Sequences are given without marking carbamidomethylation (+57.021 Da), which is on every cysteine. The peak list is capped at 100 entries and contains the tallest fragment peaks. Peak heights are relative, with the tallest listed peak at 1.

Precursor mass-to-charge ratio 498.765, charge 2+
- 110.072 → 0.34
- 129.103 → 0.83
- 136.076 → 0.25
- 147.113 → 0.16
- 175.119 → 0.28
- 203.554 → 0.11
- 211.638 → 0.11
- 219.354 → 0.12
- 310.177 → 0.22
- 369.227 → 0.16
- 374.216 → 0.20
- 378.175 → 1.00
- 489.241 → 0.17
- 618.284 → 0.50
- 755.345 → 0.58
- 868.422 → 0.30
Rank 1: KLHEDAQR [near certain]
Modifications: none; Monoisotopic mass: 995.5148 Da; Explained intensity: 63%; Cleavages seen: 6 of 7; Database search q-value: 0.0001; Precursor neutral mass: 995.515 Da
Annotated peaks: 378.175 is y6 2+, 755.345 is y6, 618.284 is y5, 110.072 is immonium H, 868.422 is y7, 175.119 is y1, 374.216 is y3, 489.241 is y4

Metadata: The digesting enzyme was trypsin. Acquired on Q Exactive with HCD.